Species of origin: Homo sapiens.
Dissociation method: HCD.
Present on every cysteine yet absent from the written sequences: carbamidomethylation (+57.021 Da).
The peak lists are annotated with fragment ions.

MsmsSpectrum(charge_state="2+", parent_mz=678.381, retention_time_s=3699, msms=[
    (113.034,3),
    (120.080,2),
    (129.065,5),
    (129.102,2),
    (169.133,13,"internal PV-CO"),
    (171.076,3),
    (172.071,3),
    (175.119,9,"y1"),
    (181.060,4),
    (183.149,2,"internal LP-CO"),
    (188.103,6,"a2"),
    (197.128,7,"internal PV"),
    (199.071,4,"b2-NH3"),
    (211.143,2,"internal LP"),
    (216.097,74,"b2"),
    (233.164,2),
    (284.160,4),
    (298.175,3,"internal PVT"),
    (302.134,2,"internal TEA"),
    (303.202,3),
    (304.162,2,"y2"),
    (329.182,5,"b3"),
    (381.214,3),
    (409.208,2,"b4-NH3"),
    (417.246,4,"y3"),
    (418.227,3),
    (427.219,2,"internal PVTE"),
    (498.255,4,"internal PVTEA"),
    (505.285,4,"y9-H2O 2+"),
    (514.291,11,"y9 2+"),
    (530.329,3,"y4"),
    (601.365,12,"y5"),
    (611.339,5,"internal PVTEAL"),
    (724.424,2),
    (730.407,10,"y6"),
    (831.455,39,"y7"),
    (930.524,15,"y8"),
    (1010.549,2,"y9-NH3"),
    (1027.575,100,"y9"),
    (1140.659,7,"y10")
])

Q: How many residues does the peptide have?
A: Residue count: 12.

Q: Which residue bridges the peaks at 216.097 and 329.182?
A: That is a gap of 113.085, so it matches leucine or isoleucine (L/I) (residue mass 113.084).

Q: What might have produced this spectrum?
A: TNLPVTEALIER, near certain, 99%

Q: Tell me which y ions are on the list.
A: y1, y2, y3, y4, y5, y6, y7, y8, y9 and y10.

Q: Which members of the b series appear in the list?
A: b2 and b3.

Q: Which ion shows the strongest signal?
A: The signal at m/z 1027.575 is annotated y9: the last 9 residues (PVTEALIER), charge 1+.

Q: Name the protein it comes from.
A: TBC1 domain family member 10B (TBC1D10B, Q4KMP7), residues 601 to 612.